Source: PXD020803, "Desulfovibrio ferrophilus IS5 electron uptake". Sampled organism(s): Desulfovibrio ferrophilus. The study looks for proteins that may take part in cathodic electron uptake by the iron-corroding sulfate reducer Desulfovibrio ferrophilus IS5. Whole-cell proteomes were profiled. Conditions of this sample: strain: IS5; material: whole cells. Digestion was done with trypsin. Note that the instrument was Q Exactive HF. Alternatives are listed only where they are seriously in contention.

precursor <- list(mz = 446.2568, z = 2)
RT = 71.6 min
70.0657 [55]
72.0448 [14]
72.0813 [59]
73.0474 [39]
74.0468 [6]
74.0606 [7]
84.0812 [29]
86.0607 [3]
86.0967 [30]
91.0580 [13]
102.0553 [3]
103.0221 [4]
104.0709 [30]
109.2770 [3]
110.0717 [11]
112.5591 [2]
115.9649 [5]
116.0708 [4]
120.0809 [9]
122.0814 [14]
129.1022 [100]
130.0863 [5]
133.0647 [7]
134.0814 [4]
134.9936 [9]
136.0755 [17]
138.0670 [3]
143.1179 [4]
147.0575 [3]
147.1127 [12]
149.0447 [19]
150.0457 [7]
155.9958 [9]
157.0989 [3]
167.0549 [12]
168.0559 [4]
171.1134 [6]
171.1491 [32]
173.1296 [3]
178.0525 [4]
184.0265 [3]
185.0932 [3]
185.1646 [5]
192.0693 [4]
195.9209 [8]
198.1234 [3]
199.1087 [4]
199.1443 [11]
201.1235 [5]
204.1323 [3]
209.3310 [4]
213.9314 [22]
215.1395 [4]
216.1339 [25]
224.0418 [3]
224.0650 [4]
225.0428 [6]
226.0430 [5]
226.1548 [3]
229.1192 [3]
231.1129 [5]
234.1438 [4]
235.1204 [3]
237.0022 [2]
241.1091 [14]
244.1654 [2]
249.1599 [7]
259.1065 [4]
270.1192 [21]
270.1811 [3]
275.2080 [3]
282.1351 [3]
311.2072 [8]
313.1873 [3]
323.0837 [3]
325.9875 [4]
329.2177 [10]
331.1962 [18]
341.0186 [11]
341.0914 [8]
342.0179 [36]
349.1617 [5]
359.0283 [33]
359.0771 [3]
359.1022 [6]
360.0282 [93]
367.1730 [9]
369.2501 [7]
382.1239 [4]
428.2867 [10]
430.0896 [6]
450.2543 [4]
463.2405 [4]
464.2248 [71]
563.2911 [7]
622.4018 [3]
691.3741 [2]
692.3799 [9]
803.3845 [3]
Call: SKLVPPHGG
Conf.: confident
Could also be: -
Chemical formula: C40H66N12O11; Calculated monoisotopic mass: 890.4974 Da; Backbone bonds with an ion: 5 of 8; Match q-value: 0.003; Observed mass: 890.499 Da; Stretches of unproven order: S1-K2, H7-G9
Peak labels: 70.0657 (imm. P), 72.0813 (imm. V), 84.0812 (imm. K-17), 86.0967 (imm. L/I), 110.0717 (imm. H), 198.1234 (b2-18), 199.1087 (b2-17), 216.1339 (b2), 270.1192 (y3), 311.2072 (b3-18), 329.2177 (b3), 349.1617 (y4-18), 367.1730 (y4), 428.2867 (b4), 464.2248 (y5), 563.2911 (y6)